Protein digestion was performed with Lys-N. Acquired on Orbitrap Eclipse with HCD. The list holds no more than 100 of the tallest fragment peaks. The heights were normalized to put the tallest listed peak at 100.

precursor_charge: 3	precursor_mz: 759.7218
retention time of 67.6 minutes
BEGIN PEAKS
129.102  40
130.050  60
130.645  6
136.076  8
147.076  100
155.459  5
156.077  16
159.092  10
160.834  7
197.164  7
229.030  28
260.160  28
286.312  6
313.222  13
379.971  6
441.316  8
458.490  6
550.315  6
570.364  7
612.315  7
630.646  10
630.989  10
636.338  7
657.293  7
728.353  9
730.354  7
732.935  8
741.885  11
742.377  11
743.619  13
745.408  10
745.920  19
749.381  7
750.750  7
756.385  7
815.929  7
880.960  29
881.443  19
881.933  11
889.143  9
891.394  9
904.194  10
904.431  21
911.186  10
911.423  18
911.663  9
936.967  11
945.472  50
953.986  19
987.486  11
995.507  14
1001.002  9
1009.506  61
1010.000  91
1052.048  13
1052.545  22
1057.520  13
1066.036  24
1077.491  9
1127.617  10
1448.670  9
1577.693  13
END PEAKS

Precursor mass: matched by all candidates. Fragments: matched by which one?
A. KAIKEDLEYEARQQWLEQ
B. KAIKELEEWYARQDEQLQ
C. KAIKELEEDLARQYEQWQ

Which one? B, KAIKELEEWYARQDEQLQ. Number of matched b and y ions: 6 for A, 11 for B and 5 for C.

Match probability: 0.99
Peak labels:
y1: 147.076
b16 2+ isotope: 1010.000
b16 2+: 1009.506
y1-NH3: 130.050
b15 2+: 945.472
b14 2+: 880.960
y2: 260.160
b17 2+: 1066.036
y12-NH3: 1577.693
b3: 313.222
b17-NH3 2+: 1057.520
b15-NH3 2+: 936.967
y8: 987.486
b9: 1127.617
W immonium: 159.092
y11-NH3: 1448.670
b16-NH3 2+: 1001.002
Y immonium: 136.076
b4: 441.316
b5: 570.364